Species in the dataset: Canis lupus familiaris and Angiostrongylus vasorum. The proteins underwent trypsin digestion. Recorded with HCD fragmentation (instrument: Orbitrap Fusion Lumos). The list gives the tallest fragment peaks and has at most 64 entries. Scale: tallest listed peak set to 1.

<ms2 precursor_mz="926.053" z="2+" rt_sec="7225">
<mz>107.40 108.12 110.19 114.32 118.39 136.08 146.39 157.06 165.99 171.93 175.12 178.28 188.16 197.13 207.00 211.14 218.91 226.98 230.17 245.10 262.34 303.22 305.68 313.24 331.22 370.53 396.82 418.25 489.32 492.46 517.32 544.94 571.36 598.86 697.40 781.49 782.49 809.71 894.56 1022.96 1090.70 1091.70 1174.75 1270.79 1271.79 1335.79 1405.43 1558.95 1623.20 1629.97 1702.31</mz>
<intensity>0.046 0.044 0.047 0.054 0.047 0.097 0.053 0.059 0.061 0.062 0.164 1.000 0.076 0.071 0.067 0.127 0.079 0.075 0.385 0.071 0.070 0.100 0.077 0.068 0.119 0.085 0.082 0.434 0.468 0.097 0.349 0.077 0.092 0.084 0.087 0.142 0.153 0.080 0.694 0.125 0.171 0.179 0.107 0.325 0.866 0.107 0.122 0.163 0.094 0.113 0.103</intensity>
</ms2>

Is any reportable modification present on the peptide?
Yes, the peptide bears a TMT 6/10/11-plex tag on the N-terminus and oxidation on M5.

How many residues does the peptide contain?
It has 15 residues.

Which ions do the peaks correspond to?
175.12: y1; 571.36: y5; 781.49: y7; 1090.70: y10; 331.22: b1; 418.25: b2; 517.32: b3; 1270.79: y12-CH4SO; 697.40: b5-CH4SO; 303.22: a1; 489.32: a3; 230.17: whole tag; 1091.70: y10+i

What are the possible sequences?
[TMT6plex]-TSVPM[Oxidation]PVLPLPVLSR (secure, 99%)

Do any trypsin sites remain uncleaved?
It has none.

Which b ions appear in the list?
b1, b2 and b3.